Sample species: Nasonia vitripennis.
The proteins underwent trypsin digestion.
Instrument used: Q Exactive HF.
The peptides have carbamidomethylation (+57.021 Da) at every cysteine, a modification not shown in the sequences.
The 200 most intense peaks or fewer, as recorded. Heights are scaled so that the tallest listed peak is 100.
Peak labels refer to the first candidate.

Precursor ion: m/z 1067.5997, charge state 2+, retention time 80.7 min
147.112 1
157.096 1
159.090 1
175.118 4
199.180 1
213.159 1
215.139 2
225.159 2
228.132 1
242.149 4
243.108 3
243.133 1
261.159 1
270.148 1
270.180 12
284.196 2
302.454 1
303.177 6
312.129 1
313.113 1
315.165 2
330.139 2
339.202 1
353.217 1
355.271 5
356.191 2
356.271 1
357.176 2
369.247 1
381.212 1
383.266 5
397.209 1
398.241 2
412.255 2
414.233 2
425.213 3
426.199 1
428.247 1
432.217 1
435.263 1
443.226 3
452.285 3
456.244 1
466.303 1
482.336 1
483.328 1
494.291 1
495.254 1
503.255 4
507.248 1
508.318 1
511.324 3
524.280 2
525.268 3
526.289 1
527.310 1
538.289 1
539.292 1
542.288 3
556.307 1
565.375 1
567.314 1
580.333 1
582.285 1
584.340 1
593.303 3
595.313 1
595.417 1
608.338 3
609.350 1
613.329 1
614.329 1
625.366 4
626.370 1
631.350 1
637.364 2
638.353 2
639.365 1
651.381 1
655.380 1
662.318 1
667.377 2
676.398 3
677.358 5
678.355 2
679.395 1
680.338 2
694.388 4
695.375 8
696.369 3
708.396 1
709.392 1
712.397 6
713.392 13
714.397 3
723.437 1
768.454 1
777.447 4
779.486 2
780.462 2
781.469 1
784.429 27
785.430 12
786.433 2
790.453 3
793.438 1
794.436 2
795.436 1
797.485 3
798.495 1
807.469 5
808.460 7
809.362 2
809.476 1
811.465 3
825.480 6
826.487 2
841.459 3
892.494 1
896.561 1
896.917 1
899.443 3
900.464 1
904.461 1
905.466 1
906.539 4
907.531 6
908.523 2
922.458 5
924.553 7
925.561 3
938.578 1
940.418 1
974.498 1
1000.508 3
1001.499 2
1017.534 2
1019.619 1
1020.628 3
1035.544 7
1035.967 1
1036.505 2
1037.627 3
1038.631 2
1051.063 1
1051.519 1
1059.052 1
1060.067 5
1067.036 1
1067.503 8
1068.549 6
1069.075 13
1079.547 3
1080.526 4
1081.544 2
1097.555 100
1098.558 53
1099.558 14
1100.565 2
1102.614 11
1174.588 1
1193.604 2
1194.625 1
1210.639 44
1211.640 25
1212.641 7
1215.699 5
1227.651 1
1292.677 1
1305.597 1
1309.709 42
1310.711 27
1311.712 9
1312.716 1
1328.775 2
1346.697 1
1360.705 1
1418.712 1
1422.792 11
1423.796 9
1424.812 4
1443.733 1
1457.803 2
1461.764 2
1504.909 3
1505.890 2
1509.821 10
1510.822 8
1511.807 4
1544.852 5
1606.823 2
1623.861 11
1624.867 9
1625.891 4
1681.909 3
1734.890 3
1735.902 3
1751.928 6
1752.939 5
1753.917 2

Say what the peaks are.
175.12 = y1, 303.18 = y2, 432.22 = y3, 503.26 = y4, 713.39 = y6, 784.43 = y7, 1000.51 = y9, 1097.56 = y10, 1210.64 = y11, 1309.71 = y12, 1422.79 = y13, 1509.82 = y14, 1623.86 = y15, 1751.93 = y16, 157.10 = b2, 270.18 = b3, 383.27 = b4, 511.32 = b5, 625.37 = b6, 712.40 = b7, 825.48 = b8, 924.55 = b9, 1037.63 = b10, 696.37 = y6-17, 1079.55 = y10-18, 1080.53 = y10-17, 1193.60 = y11-17, 1292.68 = y12-17, 1606.82 = y15-17, 1734.89 = y16-17, 494.29 = b5-17, 608.34 = b6-17, 694.39 = b7-18, 695.38 = b7-17, 807.47 = b8-18, 808.46 = b8-17, 906.54 = b9-18, 907.53 = b9-17, 1019.62 = b10-18, 355.27 = a4, 483.33 = a5, 797.49 = a8, 213.16 = int IV, 242.15 = int IQ, 243.11 = int QN, 284.20 = int GLI, 312.13 = int QNS-18, 315.17 = int NSI, 330.14 = int QNS, 353.22 = int APIA, 356.19 = int IQN, 397.21 = int DAPI, 412.26 = int GLIQ, 414.23 = int NSIV, 443.23 = int IQNS, 356.27 = a4 13C, 626.37 = b6 13C, 714.40 = y6 13C, 785.43 = y7 13C, 786.43 = y7 13C2, 798.50 = a8 13C, 826.49 = b8 13C, 925.56 = b9 13C, 1038.63 = b10 13C, 1098.56 = y10 13C, 1099.56 = y10 13C2, 1100.57 = y10 13C3, 1211.64 = y11 13C, 1212.64 = y11 13C2, 1310.71 = y12 13C, 1311.71 = y12 13C2, 1312.72 = y12 13C3, 1423.80 = y13 13C, 1424.81 = y13 13C2, 1510.82 = y14 13C, 1624.87 = y15 13C, 1735.90 = y16-17 13C, 1752.94 = y16 13C

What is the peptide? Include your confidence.
- VGLIQNSIVLPTDAPIAEQR (prob. 0.99)

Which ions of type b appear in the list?
b2, b3, b4, b5, b6, b7, b8, b9 and b10.

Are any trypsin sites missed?
Zero missed sites.

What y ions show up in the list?
y1, y2, y3, y4, y6, y7, y9, y10, y11, y12, y13, y14, y15 and y16.

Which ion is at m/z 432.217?
m/z 432.217 represents y3, namely the last 3 residues (EQR), charge 1+.